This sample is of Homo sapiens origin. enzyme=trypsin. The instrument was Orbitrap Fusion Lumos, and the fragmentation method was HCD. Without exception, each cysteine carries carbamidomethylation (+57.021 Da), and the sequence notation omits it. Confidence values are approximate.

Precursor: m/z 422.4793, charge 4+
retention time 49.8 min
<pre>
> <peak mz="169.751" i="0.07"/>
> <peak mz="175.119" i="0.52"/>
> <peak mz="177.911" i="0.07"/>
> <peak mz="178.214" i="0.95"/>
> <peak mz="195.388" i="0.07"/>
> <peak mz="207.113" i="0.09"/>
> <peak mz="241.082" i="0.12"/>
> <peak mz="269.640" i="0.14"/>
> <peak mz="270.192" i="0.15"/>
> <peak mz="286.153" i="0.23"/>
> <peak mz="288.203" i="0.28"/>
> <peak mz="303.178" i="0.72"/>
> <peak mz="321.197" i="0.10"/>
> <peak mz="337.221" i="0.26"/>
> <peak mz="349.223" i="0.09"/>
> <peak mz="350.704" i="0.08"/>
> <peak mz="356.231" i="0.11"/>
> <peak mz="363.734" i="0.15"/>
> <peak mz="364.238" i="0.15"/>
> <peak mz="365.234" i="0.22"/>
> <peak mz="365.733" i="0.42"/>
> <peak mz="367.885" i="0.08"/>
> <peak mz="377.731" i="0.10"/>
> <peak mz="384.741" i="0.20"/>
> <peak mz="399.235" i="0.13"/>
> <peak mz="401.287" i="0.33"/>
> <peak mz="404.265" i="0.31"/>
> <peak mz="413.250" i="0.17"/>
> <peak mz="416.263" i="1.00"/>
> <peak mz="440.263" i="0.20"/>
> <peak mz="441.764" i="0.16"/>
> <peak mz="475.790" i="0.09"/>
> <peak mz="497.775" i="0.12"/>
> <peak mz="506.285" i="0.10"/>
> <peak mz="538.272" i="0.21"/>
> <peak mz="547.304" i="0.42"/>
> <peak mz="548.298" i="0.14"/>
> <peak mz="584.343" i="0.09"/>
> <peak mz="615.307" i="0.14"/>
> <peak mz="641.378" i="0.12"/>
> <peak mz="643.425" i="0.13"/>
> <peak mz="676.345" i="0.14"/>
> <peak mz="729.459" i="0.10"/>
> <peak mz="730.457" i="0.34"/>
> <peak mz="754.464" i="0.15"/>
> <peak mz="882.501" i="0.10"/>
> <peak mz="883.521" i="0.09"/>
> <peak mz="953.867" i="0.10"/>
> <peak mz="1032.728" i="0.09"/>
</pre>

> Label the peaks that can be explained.
y3 at 416.263; y2 at 303.178; y1 at 175.119; y4 at 547.304; y2-NH3 at 286.153; b6++ at 441.764; b2 at 270.192; b5 at 754.464; y5 at 676.345; b3 at 399.235; b7-NH3++ at 497.775; b4 at 641.378; internal K(+114.04)L at 356.231; b7++ at 506.285; b5++ at 377.731

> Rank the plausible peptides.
{"LREK(+114.04)LQEEMLQR": "almost certain"}

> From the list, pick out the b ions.
b2, b3, b4, b5, b6 and b7.